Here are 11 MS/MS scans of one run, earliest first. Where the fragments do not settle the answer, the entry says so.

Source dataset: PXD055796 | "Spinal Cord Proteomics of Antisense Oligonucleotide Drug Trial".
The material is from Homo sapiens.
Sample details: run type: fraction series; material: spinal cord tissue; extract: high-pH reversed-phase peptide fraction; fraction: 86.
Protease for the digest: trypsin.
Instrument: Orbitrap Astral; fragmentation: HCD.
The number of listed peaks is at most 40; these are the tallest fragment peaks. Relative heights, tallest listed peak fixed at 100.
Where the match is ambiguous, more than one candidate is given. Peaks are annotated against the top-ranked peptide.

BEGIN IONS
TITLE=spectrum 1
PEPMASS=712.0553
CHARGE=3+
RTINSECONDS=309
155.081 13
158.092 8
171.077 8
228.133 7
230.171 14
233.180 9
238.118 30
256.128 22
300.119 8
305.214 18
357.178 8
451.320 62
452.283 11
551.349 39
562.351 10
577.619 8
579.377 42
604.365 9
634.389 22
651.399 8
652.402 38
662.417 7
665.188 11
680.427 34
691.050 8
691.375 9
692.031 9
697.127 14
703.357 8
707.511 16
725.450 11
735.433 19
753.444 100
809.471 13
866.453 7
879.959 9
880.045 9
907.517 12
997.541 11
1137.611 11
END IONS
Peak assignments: 451.320 y1, 579.377 y2, 680.427 y3, 809.471 y4, 997.541 y6, 452.283 b1, 551.349 b2, 652.402 b3, 753.444 b4, 907.517 b6, 1137.611 b8, 562.351 y2-NH3, 662.417 y3-H2O, 634.389 b3-H2O, 735.433 b4-H2O, 725.450 a4, 155.081 internal-PG, 238.118 internal-TPG-H2O, 256.128 internal-TPG, 357.178 internal-TTPG, 305.214 whole tag
Sequence: [+304.2071]-FVTTPGTETSETQK[+304.2071]
Estimated probability: 99%
Error: -0.5 ppm | Backbone bonds with an ion: 10 of 13 | Protein match: Ankyrin-2 (ANK2, Q01484) | Termini: one end was not made by the enzyme

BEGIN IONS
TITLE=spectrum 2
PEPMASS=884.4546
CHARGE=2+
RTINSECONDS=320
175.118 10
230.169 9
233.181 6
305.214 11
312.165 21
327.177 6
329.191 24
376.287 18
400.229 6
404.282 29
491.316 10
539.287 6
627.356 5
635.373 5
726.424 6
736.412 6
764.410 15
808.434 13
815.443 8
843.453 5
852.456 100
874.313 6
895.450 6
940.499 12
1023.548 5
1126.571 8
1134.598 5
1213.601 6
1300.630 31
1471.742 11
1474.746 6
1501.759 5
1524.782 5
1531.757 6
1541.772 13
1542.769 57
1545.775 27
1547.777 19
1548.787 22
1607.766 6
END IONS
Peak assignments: 175.118 y1, 329.191 y3, 400.229 y4, 627.356 y7, 726.424 y8, 404.282 b1, 491.316 b2, 635.373 b4, 764.410 b5, 895.450 b6, 312.165 y3-NH3, 940.499 y10-CH4SO, 1126.571 y12-CH4SO, 1213.601 y13-CH4SO, 1300.630 y14-CH4SO, 376.287 a1, 736.412 a5, 852.456 p-CH4SO²⁺, 305.214 whole tag
Sequence: [+304.2071]-VSSGEMM[+15.9949]VGGLAPGR
Estimated probability: 95%
Error: -1.9 ppm | Backbone bonds with an ion: 10 of 14 | Protein match: Glial fibrillary acidic protein (GFAP, P14136) | Termini: one end was not made by the enzyme

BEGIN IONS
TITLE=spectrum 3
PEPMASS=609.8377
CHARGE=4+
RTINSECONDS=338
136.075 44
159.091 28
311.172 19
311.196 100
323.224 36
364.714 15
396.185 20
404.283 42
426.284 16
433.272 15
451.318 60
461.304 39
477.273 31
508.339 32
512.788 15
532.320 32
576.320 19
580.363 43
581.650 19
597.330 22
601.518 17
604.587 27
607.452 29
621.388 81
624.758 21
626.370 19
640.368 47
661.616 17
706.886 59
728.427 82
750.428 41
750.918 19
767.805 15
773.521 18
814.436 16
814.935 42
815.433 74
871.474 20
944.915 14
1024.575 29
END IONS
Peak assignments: 451.318 y1, 508.339 y2, 621.388 y3, 311.196 y3²⁺, 750.428 y4, 706.886 y12²⁺, 404.283 b1, 461.304 b2, 728.427 b5, 1024.575 b9, 396.185 internal-P[+15.9949]GPAG
Sequence: [+304.2071]-VGPP[+15.9949]GPAGAP[+15.9949]GPAGPLGEP[+15.9949]GK[+304.2071]
Estimated probability: 35%
Alternatives: other (confidence 65%)

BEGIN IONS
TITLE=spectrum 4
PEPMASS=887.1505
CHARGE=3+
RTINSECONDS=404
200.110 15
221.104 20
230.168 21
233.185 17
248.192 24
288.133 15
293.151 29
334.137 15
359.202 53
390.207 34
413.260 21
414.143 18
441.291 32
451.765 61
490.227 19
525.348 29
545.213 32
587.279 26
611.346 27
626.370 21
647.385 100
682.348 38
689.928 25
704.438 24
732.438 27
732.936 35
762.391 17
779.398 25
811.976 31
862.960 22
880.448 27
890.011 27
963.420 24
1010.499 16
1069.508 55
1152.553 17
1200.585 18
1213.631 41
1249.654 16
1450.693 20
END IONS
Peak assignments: 359.202 y3, 293.151 y5²⁺, 682.348 y6, 779.398 y7, 390.207 y7²⁺, 880.448 y8, 441.291 b3²⁺, 647.385 b7²⁺, 732.438 b9²⁺, 890.011 b11²⁺, 762.391 y7-NH3, 732.936 b9²⁺ 13C
Sequence: [+304.2071]-K[+304.2071]GSPVSEIGWETPPPESPR picked at isotope +1
Estimated probability: 90%
Backbone bonds with an ion: 8 of 18 | Protein match: Beta-1-syntrophin (SNTB1, Q13884)

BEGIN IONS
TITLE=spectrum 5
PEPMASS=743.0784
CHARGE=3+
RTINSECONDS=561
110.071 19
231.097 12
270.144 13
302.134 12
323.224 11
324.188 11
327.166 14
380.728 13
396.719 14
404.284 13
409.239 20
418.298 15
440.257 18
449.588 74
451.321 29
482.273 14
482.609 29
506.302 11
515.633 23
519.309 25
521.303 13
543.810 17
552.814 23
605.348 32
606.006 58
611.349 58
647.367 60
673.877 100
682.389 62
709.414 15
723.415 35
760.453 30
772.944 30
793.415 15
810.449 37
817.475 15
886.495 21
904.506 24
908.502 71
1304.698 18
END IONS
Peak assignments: 451.321 y1, 611.349 y2, 682.389 y3, 810.449 y4, 404.284 b1, 519.309 b2, 647.367 b3, 760.453 b4, 817.475 b5, 904.506 b6, 1304.698 b10, 793.415 y4-NH3, 886.495 b6-H2O, 302.134 internal-TEA
Sequence: [+304.2071]-VN[+0.9840]QIGSVTEAIQAC[+57.0215]K[+304.2071]
Estimated probability: 98%
Error: -1.9 ppm | Backbone bonds with an ion: 11 of 14 | Protein match: Gamma-enolase (ENO2, P09104)

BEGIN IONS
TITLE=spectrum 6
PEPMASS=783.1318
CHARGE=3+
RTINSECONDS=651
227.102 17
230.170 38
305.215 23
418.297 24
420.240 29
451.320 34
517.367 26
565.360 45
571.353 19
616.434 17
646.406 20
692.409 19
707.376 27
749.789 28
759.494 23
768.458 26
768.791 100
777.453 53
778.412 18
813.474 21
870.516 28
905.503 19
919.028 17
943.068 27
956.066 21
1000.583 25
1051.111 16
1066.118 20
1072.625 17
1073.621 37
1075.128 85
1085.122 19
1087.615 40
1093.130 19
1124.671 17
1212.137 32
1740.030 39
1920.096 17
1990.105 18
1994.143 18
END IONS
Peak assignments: 451.320 y1, 420.240 b1, 646.406 b3, 759.494 b4, 571.353 b7²⁺, 692.409 b9²⁺, 813.474 b11²⁺, 956.066 y13-NH3²⁺, 1124.671 b7-NH3, 777.453 p-NH3³⁺, 305.215 whole tag
Sequence: [+304.2071]-DILLRPELEELRN[+0.9840]K[+304.2071]
Estimated probability: 75%
Alternatives: [+304.2071]-DILLRPELEELRNK[+304.2071] picked at isotope +1 (confidence 15%)
Protein match: NADH-cytochrome b5 reductase 3 (CYB5R3, P00387)

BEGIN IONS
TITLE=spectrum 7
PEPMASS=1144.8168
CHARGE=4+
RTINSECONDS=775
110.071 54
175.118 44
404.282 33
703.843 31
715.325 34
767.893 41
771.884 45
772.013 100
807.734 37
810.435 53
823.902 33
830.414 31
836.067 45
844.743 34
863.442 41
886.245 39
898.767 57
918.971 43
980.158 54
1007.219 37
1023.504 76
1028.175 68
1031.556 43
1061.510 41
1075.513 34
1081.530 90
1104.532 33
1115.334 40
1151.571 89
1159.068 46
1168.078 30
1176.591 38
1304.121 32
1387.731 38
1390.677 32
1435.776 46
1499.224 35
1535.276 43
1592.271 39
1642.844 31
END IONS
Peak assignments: 175.118 y1, 1023.504 y9, 1151.571 y11, 404.282 b1, 810.435 b4, 918.971 b13²⁺, 980.158 b23³⁺, 1061.510 b25³⁺, 1499.224 y27-NH3²⁺, 771.884 b11-H2O²⁺, 1159.068 b18-NH3²⁺, 110.071 immonium H
Sequence: [+304.2071]-VYQDMGQPLSHYLVSSSHNTYLLEDQLAGPSSTEAYIR picked at isotope +2
Estimated probability: 55%
Alternatives: other (confidence 45%)

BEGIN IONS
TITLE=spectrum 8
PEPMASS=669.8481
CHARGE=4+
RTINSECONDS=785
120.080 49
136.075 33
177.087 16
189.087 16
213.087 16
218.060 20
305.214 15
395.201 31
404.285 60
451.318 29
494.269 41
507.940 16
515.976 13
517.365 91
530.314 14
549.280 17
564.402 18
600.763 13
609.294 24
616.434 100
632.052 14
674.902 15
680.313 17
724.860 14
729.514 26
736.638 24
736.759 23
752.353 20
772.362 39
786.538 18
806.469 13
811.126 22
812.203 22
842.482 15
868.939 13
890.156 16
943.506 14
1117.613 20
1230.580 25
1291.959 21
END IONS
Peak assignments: 395.201 y3, 494.269 y4, 609.294 y5, 772.362 y6, 404.285 b1, 517.365 b2, 616.434 b3, 729.514 b4, 786.538 b5, 218.060 internal-GC[+57.0215], 136.075 immonium Y, 305.214 whole tag
Sequence: [+304.2071]-VLVIGC[+57.0215]GNSELSEQLYDVGYR picked at isotope +1
Estimated probability: 90%
Backbone bonds with an ion: 9 of 20 | Protein match: eEF1A lysine and N-terminal methyltransferase (METTL13, Q8N6R0)

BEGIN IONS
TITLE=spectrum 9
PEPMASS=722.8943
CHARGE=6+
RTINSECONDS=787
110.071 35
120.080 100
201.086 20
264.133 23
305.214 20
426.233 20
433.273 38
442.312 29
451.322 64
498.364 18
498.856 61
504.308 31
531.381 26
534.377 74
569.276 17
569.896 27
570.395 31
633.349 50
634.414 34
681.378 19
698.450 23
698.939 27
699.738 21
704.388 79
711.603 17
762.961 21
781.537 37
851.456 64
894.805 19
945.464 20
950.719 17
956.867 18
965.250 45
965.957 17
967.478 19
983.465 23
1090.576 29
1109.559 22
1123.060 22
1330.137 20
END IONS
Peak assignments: 451.322 y1, 442.312 y2²⁺, 498.856 y3²⁺, 534.377 y4²⁺, 569.896 y5²⁺, 634.414 y6²⁺, 698.450 y8²⁺, 762.961 y9²⁺, 433.273 b1, 504.308 b2, 633.349 b3, 704.388 b4, 851.456 b5, 1123.060 b17-H2O²⁺, 201.086 internal-AE, 110.071 immonium H, 120.080 immonium F, 305.214 whole tag, 570.395 y5²⁺ 13C
Sequence: [+304.2071]-QAEAFLNNQEYVLAHTEMPTTLEGAEAAIK[+304.2071]K[+304.2071] picked at isotope +2
Estimated probability: 85%
Alternatives: other (confidence 15%)
Backbone bonds with an ion: 13 of 30 | Protein match: Spectrin beta chain, non-erythrocytic 1 (SPTBN1, Q01082)

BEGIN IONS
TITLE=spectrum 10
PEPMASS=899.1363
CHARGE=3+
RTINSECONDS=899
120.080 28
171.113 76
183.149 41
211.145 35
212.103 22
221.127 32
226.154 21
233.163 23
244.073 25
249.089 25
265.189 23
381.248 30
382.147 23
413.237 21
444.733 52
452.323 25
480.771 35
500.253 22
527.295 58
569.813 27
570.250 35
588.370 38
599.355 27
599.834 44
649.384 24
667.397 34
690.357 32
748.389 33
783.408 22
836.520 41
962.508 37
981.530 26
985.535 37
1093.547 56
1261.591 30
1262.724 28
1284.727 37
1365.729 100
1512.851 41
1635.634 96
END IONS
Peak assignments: 588.370 y2, 1365.729 y9, 1093.547 y16²⁺, 171.113 b2, 413.237 b4, 748.389 y10-NH3²⁺, 381.248 internal-PLGL, 120.080 immonium F
Sequence: GLLEPLGLEC[+57.0215]TFIDDISAYHK[+304.2071]
Estimated probability: 65%
Alternatives: other (confidence 35%)

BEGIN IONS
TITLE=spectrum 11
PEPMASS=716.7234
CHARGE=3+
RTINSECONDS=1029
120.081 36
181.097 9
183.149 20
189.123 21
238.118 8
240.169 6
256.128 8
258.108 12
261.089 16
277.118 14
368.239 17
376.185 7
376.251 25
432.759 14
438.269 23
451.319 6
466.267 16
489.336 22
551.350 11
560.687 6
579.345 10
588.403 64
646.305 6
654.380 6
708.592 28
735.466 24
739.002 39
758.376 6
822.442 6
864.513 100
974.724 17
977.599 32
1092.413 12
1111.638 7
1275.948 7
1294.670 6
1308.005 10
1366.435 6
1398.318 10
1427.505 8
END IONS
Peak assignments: 189.123 y2, 654.380 y7, 376.251 b1, 489.336 b2, 588.403 b3, 735.466 b4, 864.513 b5, 977.599 b6, 238.118 internal-PTG-H2O, 256.128 internal-PTG, 258.108 internal-EAG, 261.089 internal-ME, 277.118 internal-FE, 376.185 internal-VFE, 466.267 internal-PTGPI, 579.345 internal-PTGPIL, 120.081 immonium F
Sequence: [+304.2071]-AIVFEIMEAGEPTGPILG
Estimated probability: 90%
Error: -1.2 ppm | Backbone bonds with an ion: 8 of 17 | Protein match: Microtubule-associated protein 1A (MAP1A, P78559) | Termini: one end was not made by the enzyme